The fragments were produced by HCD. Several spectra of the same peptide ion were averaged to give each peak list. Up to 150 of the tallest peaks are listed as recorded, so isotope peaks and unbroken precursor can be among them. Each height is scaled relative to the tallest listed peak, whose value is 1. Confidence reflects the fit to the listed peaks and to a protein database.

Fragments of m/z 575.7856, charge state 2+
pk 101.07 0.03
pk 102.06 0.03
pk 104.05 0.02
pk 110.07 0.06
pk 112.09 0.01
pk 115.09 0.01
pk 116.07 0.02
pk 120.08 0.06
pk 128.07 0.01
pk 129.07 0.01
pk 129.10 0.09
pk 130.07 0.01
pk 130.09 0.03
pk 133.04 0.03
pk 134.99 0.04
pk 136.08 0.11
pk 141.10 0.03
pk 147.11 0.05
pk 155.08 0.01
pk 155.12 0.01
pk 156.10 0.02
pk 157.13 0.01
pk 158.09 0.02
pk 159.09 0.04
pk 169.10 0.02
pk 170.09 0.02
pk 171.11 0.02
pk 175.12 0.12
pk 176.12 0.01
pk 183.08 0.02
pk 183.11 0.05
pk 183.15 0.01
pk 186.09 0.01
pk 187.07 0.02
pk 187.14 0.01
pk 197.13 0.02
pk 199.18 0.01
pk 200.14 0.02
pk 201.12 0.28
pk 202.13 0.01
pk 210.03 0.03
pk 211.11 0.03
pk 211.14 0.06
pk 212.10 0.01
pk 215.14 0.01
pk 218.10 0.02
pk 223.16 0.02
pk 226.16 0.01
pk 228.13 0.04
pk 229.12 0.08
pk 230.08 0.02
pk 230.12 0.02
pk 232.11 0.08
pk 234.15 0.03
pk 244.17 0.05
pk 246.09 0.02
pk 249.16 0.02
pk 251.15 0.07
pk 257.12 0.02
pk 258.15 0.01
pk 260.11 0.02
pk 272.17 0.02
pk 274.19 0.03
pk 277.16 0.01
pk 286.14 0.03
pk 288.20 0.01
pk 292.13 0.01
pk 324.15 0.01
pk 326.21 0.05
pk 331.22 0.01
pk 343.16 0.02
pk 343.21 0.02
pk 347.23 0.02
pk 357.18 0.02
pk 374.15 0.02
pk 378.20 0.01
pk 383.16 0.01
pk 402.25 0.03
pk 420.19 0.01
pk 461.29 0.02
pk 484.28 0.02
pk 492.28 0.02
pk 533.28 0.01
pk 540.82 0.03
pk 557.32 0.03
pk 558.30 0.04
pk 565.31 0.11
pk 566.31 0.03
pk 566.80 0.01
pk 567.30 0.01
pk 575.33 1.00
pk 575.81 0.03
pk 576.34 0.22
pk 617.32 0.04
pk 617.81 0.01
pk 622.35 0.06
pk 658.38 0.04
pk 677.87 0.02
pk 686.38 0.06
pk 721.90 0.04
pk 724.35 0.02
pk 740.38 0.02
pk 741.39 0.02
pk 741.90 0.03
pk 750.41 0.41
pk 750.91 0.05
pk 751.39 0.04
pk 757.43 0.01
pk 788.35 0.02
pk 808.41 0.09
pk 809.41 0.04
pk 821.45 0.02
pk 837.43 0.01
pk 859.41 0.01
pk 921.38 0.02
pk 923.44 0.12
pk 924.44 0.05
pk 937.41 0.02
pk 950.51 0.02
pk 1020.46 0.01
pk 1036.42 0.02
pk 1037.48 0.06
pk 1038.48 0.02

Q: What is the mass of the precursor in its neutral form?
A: 1149.557 Da, where the mass equals 2 times (m/z − 1.00728).

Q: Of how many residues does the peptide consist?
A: It contains 9 residues.

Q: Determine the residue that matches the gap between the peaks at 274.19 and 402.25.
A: gap=128.06; residue=glutamine (Q); residue mass=128.06

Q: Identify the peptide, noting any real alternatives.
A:
* LNDGWYQVR	almost certain

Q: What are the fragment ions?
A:
101.07,imm. Q
112.09,imm. R-17
136.08,imm. Y
158.09,y1-17
159.09,imm. W
175.12,y1
176.12,y1 M+1
200.14,a2
211.11,b2-17
228.13,b2
274.19,y2
343.16,b3
383.16,b4-17
402.25,y3
565.31,y4
566.31,y4 M+1
751.39,y5
808.41,y6
809.41,y6 M+1
923.44,y7
924.44,y7 M+1
1020.46,y8-17
1037.48,y8
1038.48,y8 M+1